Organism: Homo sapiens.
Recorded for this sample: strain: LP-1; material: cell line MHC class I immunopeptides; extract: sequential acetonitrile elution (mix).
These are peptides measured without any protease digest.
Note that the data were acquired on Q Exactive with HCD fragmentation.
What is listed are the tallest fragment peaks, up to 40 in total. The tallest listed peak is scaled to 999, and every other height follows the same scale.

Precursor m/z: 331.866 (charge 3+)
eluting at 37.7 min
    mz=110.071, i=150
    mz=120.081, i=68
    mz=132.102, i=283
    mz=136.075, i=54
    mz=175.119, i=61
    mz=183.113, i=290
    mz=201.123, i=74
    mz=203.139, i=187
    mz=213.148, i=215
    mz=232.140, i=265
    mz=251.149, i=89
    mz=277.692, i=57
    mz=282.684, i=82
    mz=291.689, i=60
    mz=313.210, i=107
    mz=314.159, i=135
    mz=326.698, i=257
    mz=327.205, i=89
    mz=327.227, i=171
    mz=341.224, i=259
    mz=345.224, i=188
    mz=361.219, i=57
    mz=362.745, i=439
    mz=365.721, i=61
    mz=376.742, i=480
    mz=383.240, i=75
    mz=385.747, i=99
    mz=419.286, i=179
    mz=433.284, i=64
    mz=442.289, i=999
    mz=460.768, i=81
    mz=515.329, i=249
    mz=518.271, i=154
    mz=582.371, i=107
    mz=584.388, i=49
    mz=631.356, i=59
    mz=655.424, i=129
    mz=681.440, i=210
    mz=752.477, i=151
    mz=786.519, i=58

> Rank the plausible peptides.
EVLHGLIGR
Chance of being right: 99%

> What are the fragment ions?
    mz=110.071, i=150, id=Imm-H
    mz=120.081, i=68, id=unassigned
    mz=132.102, i=283, id=unassigned
    mz=136.075, i=54, id=unassigned
    mz=175.119, i=61, id=y1
    mz=183.113, i=290, id=unassigned
    mz=201.123, i=74, id=a2
    mz=203.139, i=187, id=unassigned
    mz=213.148, i=215, id=unassigned
    mz=232.140, i=265, id=y2
    mz=251.149, i=89, id=unassigned
    mz=277.692, i=57, id=unassigned
    mz=282.684, i=82, id=unassigned
    mz=291.689, i=60, id=unassigned
    mz=313.210, i=107, id=unassigned
    mz=314.159, i=135, id=unassigned
    mz=326.698, i=257, id=y6^2
    mz=327.205, i=89, id=unassigned
    mz=327.227, i=171, id=unassigned
    mz=341.224, i=259, id=unassigned
    mz=345.224, i=188, id=y3
    mz=361.219, i=57, id=unassigned
    mz=362.745, i=439, id=unassigned
    mz=365.721, i=61, id=unassigned
    mz=376.742, i=480, id=unassigned
    mz=383.240, i=75, id=y7^2
    mz=385.747, i=99, id=unassigned
    mz=419.286, i=179, id=unassigned
    mz=433.284, i=64, id=unassigned
    mz=442.289, i=999, id=unassigned
    mz=460.768, i=81, id=unassigned
    mz=515.329, i=249, id=y5
    mz=518.271, i=154, id=b5-H2O
    mz=582.371, i=107, id=unassigned
    mz=584.388, i=49, id=unassigned
    mz=631.356, i=59, id=b6-H2O
    mz=655.424, i=129, id=unassigned
    mz=681.440, i=210, id=unassigned
    mz=752.477, i=151, id=unassigned
    mz=786.519, i=58, id=unassigned